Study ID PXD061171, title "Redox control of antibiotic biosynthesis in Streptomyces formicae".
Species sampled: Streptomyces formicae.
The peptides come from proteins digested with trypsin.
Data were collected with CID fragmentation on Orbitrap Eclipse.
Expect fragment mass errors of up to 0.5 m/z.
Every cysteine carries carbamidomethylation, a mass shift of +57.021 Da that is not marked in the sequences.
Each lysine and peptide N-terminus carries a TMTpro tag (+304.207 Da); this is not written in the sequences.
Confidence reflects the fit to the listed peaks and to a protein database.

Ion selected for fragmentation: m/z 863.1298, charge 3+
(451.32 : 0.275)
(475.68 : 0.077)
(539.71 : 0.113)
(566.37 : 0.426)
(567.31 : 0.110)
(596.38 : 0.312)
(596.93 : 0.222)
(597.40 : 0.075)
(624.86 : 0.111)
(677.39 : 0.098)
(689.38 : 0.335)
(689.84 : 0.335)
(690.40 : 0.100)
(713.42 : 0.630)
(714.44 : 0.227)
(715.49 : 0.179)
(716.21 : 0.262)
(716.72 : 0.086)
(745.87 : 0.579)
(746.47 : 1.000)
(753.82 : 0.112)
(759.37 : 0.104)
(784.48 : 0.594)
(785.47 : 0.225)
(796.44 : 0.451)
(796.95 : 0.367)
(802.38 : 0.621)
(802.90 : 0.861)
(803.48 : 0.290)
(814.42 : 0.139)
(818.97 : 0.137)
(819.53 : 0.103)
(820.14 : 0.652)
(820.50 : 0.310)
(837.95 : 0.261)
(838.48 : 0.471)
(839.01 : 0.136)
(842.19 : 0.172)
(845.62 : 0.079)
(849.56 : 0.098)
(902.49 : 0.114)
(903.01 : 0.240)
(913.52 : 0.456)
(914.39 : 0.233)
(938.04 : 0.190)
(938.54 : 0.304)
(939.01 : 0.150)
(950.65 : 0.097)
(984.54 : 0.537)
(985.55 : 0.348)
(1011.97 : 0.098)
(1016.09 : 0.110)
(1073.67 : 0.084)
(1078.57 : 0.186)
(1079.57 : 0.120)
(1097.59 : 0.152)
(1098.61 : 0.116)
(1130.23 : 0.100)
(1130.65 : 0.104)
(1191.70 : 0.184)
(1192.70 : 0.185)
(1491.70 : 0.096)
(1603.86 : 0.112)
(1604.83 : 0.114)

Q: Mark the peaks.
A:
451.32 y1
475.68 b7++
566.37 y2
567.31 y2 M+1
596.38 b9++
624.86 b10++
689.38 b11++
713.42 y3
714.44 y3 M+1
745.87 b12++
784.48 y4
785.47 y4 M+1
802.90 b13++
819.53 y12++
837.95 b14++
849.56 b6
902.49 b15++
913.52 y5
914.39 y5 M+1
938.04 b16++
950.65 b7
984.54 y6
985.55 y6 M+1
1011.97 b17++
1078.57 b8
1097.59 y7
1191.70 b9
1192.70 y8-H2O
1603.86 b13
1604.83 b13 M+1

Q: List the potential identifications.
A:
#1 SISAADTQIGELIAEAM[Oxidation]DK 99%